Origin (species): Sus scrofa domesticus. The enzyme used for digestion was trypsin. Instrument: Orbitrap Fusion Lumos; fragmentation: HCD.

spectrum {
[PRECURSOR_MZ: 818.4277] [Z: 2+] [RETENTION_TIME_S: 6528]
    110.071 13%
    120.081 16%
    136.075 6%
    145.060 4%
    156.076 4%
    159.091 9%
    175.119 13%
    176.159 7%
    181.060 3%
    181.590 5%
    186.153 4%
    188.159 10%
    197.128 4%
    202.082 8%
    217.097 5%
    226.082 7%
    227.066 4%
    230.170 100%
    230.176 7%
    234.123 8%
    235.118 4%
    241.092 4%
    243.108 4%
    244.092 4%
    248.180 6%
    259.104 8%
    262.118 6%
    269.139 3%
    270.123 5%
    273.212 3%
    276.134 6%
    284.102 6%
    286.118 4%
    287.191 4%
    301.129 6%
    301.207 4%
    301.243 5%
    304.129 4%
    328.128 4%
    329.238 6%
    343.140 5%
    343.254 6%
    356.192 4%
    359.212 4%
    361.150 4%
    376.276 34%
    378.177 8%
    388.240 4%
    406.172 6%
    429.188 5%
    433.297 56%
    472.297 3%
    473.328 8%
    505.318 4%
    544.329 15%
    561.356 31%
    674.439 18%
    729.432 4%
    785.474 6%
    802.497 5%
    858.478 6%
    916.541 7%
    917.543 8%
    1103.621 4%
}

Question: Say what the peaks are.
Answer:
376.276 → y1
433.297 → y2
561.356 → y3
674.439 → y4
802.497 → y5
916.541 → y6
145.060 → b2
259.104 → b3
406.172 → b4
544.329 → y3-NH3
785.474 → y5-NH3
241.092 → b3-H2O
378.177 → a4
356.192 → internal-NQL
429.188 → internal-QWN
120.081 → imm F
159.091 → imm W
230.170 → tag ion
917.543 → y6 isotope

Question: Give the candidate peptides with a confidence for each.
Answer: GSNFQWNQLQGK[+229.1629]
Assignment confidence: 0.99